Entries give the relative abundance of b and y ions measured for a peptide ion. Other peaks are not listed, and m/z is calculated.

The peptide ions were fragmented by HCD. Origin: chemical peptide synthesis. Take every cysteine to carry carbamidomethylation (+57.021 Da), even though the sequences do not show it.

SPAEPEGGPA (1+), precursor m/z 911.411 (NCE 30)
-----
185.0921	4 (b2)
187.1077	14 (y2)
244.1292	3 (y3)
256.1292	9 (b3)
301.1506	8 (y4)
385.1718	16 (b4)
430.1932	5 (y5)
527.2460	100 (y6)
611.2672	9 (b6)
656.2886	5 (y7)
668.2886	5 (b7)
725.3101	16 (b8)
824.3785	4 (y9)
-----

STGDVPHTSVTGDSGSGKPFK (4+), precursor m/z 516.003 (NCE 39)
-----
147.1128	39 (y1)
189.0870	40 (b2)
246.1084	2 (b3)
294.1812	22 (y2)
332.1949	12 (y6^2)
360.7056	15 (y7^2)
361.1354	4 (b4)
391.2340	100 (y3)
404.2216	17 (y8^2)
461.7351	4 (y9^2)
490.2458	3 (y10^2)
519.3289	4 (y4)
534.6021	3 (y16^3)
540.7697	3 (y11^2)
576.3504	21 (y5)
663.3824	26 (y6)
694.3155	12 (b7)
720.4039	42 (y7)
752.8732	2 (y15^2)
795.3632	16 (b8)
801.3995	3 (y16^2)
807.4359	33 (y8)
922.4629	10 (y9)
979.4843	22 (y10)
1080.5320	11 (y11)
1266.6324	3 (y13)
1367.6802	3 (y14)
-----

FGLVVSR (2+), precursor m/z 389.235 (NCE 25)
-----
175.1190	6 (y1)
205.0972	37 (b2)
230.6475	1 (y4^2)
262.1510	12 (y2)
287.1896	7 (y5^2)
318.1812	29 (b3)
361.2194	76 (y3)
417.2496	4 (b4)
460.2878	97 (y4)
573.3719	50 (y5)
630.3933	100 (y6)
-----

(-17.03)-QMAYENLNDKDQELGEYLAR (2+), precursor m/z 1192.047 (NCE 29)
-----
175.1190	41 (y1)
246.1561	35 (y2)
314.1169	19 (b3)
359.2401	30 (y3)
477.1802	74 (b4)
522.3035	59 (y4)
606.2228	42 (b5)
651.3461	16 (y5)
661.3409	16 (y11^2)
708.3675	100 (y6)
718.8544	4 (y12^2)
720.2657	23 (b6)
775.8759	23 (y13^2)
821.4516	68 (y7)
832.4179	32 (y14^2)
833.3498	61 (b7)
889.4394	76 (y15^2)
947.3928	2 (b8)
950.4942	40 (y8)
953.9607	37 (y16^2)
1035.4923	30 (y17^2)
1071.0109	16 (y18^2)
1078.5527	79 (y9)
1193.5797	93 (y10)
1305.5416	31 (b11)
1321.6747	55 (y11)
1433.6002	8 (b12)
1436.7015	42 (y12)
1550.7445	69 (y13)
1562.6428	10 (b13)
1663.8286	18 (y14)
1675.7268	4 (b14)
1777.8715	18 (y15)
1861.7909	4 (b16)
1906.9141	5 (y16)
-----

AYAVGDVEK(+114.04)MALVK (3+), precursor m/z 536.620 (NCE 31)
-----
147.1128	68 (y1)
235.1077	100 (b2)
246.1812	25 (y2)
306.1448	30 (b3)
359.2653	21 (y3)
430.3024	23 (y4)
516.2995	24 (y8^2)
561.3429	24 (y5)
573.8130	17 (y9^2)
602.3237	57 (y10^2)
651.8579	45 (y11^2)
687.3765	69 (y12^2)
768.9081	10 (y13^2)
803.4808	32 (y6)
932.5234	48 (y7)
1031.5918	20 (y8)
1203.6401	42 (y10)
-----

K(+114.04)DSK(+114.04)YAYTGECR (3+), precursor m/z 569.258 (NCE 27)
-----
175.1190	4 (y1)
311.6343	9 (y5^2)
335.1496	9 (y2)
344.1747	3 (b4^2)
358.1721	8 (b2)
393.1660	10 (y6^2)
425.7063	6 (b5^2)
445.2041	2 (b3)
461.2249	18 (b6^2)
464.1922	7 (y3)
521.2137	72 (y4)
542.7565	12 (b7^2)
593.2804	8 (b8^2)
622.2614	100 (y5)
674.8011	2 (y10^2)
687.3420	13 (b4)
785.3246	76 (y6)
850.4053	13 (b5)
856.3618	23 (y7)
921.4424	25 (b6)
1019.4251	7 (y8)
1084.5059	7 (b7)
-----

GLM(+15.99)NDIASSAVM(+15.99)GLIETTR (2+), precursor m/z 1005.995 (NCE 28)
-----
175.1190	15 (y1)
276.1666	10 (y2)
318.1482	10 (b3)
377.2143	25 (y3)
506.2569	50 (y4)
547.2181	30 (b5)
619.3409	35 (y5)
660.3021	25 (b6)
731.3392	20 (b7)
789.4465	30 (y7)
818.3713	10 (b8)
905.4033	10 (b9)
920.9426	5 (y17^2)
936.4819	40 (y8)
976.4404	10 (b10)
977.4846	10 (y18^2)
1035.5503	30 (y9)
1106.5874	35 (y10)
1193.6195	45 (y11)
1280.6515	75 (y12)
1351.6886	100 (y13)
1392.6498	5 (b14)
1464.7727	20 (y14)
-----

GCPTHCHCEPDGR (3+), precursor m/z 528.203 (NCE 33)
-----
175.1190	2 (y1)
218.0594	26 (b2)
222.6137	3 (y4^2)
232.1404	38 (y2)
435.6798	3 (y7^2)
444.2201	24 (y4)
505.6731	2 (b8^2)
515.6951	9 (y8^2)
570.1944	2 (b9^2)
573.2627	6 (y5)
584.2245	30 (y9^2)
634.7484	20 (y10^2)
683.2748	100 (y11^2)
733.2933	14 (y6)
870.3523	14 (y7)
1030.3829	10 (y8)
-----

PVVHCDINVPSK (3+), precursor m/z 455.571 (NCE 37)
-----
147.1128	23 (y1)
197.1284	21 (b2)
217.1315	7 (b4^2)
234.1448	41 (y2)
296.1969	6 (b3)
297.1469	4 (b5^2)
331.1976	100 (y3)
354.6603	55 (b6^2)
411.2024	3 (b7^2)
430.2660	8 (y4)
433.2558	13 (b4)
468.2238	9 (b8^2)
535.2584	12 (y9^2)
544.3090	7 (y5)
593.2864	3 (b5)
657.3930	3 (y6)
708.3134	27 (b6)
772.4199	4 (y7)
821.3975	12 (b7)
932.4506	7 (y8)
935.4404	14 (b8)
1069.5095	1 (y9)
-----

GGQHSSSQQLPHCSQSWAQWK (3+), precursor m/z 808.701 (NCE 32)
-----
115.0502	6 (b2)
147.1128	34 (y1)
243.1088	6 (b3)
321.1355	4 (b7^2)
333.1921	100 (y2)
380.1677	37 (b4)
385.1648	14 (b8^2)
449.1941	25 (b9^2)
461.2507	17 (y3)
467.1997	39 (b5)
505.7361	7 (b10^2)
532.2878	29 (y4)
554.2318	12 (b6)
622.7920	11 (b12^2)
641.2638	9 (b7)
659.2933	32 (y10^2)
707.8197	54 (y11^2)
718.3671	13 (y5)
746.3233	7 (b14^2)
764.3617	7 (y12^2)
769.3223	29 (b8)
805.3992	22 (y6)
810.3526	14 (b15^2)
853.8686	17 (b16^2)
897.3809	64 (b9)
935.9363	7 (y15^2)
946.9083	10 (b17^2)
979.4523	17 (y16^2)
982.4268	28 (b18^2)
1010.4650	76 (b10)
1020.4897	30 (y8)
1022.9683	23 (y17^2)
1046.4562	15 (b19^2)
1091.4978	11 (y18^2)
1180.5204	46 (y9)
1244.5767	8 (b12)
1317.5793	23 (y10)
1414.6321	77 (y11)
1527.7162	5 (y12)
-----

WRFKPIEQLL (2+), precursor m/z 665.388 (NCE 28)
-----
132.1019	6 (y1)
245.1860	14 (y2)
343.1877	8 (b2)
373.2445	5 (y3)
414.7476	4 (b6^2)
479.2689	5 (b7^2)
490.2561	3 (b3)
502.2871	2 (y4)
543.2982	53 (b8^2)
599.8402	100 (b9^2)
618.3511	44 (b4)
712.4240	18 (y6)
715.4039	2 (b5)
828.4879	24 (b6)
957.5305	36 (b7)
1085.5891	18 (b8)
-----

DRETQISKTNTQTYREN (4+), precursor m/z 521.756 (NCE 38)
-----
133.0608	20 (y1)
251.6164	3 (b4^2)
262.1034	2 (y2)
272.1353	9 (b2)
291.1375	2 (y4^2)
315.6457	9 (b5^2)
341.6614	2 (y5^2)
401.1779	27 (b3)
415.7038	2 (b7^2)
418.2045	19 (y3)
425.5493	2 (b11^3)
502.2256	35 (b4)
530.2751	6 (b9^2)
581.2678	49 (y4)
587.2966	14 (b10^2)
627.8073	4 (y10^2)
630.2842	79 (b5)
637.8204	9 (b11^2)
671.3233	7 (y11^2)
682.3155	100 (y5)
701.8497	3 (b12^2)
743.3682	26 (b6)
810.3741	11 (y6)
830.4003	17 (b7)
842.4185	17 (y14^2)
911.4218	5 (y7)
958.4952	4 (b8)
1025.4647	4 (y8)
1126.5123	8 (y9)
-----